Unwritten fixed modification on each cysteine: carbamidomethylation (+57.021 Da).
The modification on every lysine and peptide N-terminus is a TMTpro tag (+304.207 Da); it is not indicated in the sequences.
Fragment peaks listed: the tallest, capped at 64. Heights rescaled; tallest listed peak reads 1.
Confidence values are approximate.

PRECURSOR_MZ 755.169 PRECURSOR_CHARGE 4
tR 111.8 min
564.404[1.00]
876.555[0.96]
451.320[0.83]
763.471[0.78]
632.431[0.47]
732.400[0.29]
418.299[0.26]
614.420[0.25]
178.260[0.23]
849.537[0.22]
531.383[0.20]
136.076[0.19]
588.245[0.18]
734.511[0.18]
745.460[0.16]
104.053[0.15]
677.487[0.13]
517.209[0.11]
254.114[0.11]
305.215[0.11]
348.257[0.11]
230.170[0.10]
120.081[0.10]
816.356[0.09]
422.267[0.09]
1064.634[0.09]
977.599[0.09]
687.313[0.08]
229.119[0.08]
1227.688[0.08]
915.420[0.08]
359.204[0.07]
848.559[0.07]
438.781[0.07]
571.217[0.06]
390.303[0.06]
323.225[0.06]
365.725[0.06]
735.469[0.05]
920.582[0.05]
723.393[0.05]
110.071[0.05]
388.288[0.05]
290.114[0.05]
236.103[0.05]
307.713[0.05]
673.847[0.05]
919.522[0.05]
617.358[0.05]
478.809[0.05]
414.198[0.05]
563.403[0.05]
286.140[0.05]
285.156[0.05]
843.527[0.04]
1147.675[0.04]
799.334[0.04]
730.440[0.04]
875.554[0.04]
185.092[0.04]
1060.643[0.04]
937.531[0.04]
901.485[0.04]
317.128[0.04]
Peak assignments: 451.320 (y1), 564.404 (y2), 677.487 (y3), 734.511 (y4), 849.537 (y5), 920.582 (y6), 977.599 (y7), 1064.634 (y8), 1227.688 (y9), 418.299 (b1), 531.383 (b2), 632.431 (b3), 763.471 (b4), 876.555 (b5), 1060.643 (b7), 1147.675 (b8), 614.420 (b3-18), 745.460 (b4-18), 390.303 (a1), 848.559 (a5), 185.092 (internal PS), 229.119 (internal VE), 285.156 (internal NAV), 286.140 (internal N[Deamidated]GI), 317.128 (internal MNA), 414.198 (internal NAVE), 517.209 (internal PSSMN), 588.245 (internal PSSMNA), 104.053 (imm. M), 136.076 (imm. Y), 305.215 (tag ion)
Leading candidate: IITMLPSSMNAVEVYSGAN[Deamidated]GILK
Posterior probability: 99%
Calculated mass: 3016.6474 Da
Explained intensity: 74%
Bond coverage: 16 of 22
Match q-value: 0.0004
From protein: 3-hydroxyisobutyrate dehydrogenase, mitochondrial (Hibadh, Q99L13)
Neutral mass: 3016.647 Da

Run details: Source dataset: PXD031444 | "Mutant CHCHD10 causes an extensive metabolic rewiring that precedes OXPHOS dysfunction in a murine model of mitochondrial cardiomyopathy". The origin of the sample is Mus musculus. Conditions of this sample: material: heart. Protease for the digest: trypsin. Instrument and fragmentation method: Orbitrap Fusion Lumos, HCD.